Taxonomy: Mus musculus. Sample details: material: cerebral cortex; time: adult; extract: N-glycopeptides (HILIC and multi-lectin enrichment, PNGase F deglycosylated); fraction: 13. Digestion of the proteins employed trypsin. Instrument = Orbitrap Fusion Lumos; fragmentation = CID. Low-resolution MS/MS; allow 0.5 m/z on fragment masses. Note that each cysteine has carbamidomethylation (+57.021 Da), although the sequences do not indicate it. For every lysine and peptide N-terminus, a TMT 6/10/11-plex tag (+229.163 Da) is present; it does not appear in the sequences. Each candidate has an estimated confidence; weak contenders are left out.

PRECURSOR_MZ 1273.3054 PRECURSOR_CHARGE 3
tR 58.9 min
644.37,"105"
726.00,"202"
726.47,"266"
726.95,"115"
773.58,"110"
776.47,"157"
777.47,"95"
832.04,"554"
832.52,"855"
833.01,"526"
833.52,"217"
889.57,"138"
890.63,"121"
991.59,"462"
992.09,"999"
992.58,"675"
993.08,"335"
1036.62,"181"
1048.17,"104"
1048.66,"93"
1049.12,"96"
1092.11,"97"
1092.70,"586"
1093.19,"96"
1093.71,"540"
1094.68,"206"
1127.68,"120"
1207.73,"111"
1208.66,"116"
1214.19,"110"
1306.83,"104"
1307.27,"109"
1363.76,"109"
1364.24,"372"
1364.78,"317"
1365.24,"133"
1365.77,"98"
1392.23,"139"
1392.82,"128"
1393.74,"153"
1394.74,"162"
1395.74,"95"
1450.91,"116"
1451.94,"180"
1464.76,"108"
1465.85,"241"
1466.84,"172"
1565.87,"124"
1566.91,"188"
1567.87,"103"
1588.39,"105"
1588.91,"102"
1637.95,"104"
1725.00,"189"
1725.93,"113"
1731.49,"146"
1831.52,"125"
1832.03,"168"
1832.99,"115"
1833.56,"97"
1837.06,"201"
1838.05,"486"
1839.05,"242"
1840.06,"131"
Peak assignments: y5 at 644.37, b10++ at 726.00, b6 at 776.47, b6 isotope at 777.47, b12++ at 832.04, b7 at 889.57, b15++ at 991.59, b8 at 1036.62, b16++ at 1048.17, y9 at 1092.70, y10 at 1207.73, y12 at 1393.74, y12 isotope at 1394.74, b10 at 1450.91, y13 at 1464.76, y14 at 1565.87, y17 at 1837.06
Best hit: EGGTMALFGKPDFGN(+0.98)ISATAGEN(+0.98)YSVVSWVPR
Est. probability: 80%
Could also be: other 20%
Measured neutral mass: 3816.894 Da